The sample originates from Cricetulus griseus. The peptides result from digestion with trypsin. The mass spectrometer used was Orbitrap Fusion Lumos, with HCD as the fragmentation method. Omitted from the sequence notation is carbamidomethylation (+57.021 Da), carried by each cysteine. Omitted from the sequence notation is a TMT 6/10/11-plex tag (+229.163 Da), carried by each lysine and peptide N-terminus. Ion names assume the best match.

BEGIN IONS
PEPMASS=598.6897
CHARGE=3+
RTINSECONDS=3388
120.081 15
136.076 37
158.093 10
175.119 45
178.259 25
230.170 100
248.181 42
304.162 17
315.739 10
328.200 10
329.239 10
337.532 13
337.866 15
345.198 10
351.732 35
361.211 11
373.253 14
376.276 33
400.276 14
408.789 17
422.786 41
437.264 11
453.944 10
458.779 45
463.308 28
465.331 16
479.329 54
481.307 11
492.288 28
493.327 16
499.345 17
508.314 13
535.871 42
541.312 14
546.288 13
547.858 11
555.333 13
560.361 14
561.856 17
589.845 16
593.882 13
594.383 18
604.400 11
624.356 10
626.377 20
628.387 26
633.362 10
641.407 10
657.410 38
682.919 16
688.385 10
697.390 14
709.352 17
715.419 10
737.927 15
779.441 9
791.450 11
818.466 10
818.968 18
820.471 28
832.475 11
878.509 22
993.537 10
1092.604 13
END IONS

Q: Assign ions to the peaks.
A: 175.12 [y1 +R], 779.44 [y6], 878.51 [y7 +V], 993.54 [y8 +D], 1092.60 [y9 +V], 351.73 [b2²⁺ +KD], 458.78 [b4²⁺ +VD], 508.31 [b5²⁺ +V], 589.85 [b6²⁺ +Y], 633.36 [b7²⁺ +S], 697.39 [b8²⁺ +Q], 158.09 [y1-NH3], 624.36 [b7-H2O²⁺], 688.39 [b8-H2O²⁺], 136.08 [Y immonium], 230.17 [whole tag]

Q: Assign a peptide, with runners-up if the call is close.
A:
  KDVDVYSQILR	very strong

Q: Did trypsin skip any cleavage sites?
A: Uncut after K1; total 1.

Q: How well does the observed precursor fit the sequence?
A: Error +1.1 ppm vs. calculated m/z 598.6890.

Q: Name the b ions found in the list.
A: b2, b4, b5, b6, b7 and b8.

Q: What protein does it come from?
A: Nuclear pore complex protein Nup85 (Nup85, A0A9J7GBW9), residues 60 to 70; it is shared, with other genes numbering 2.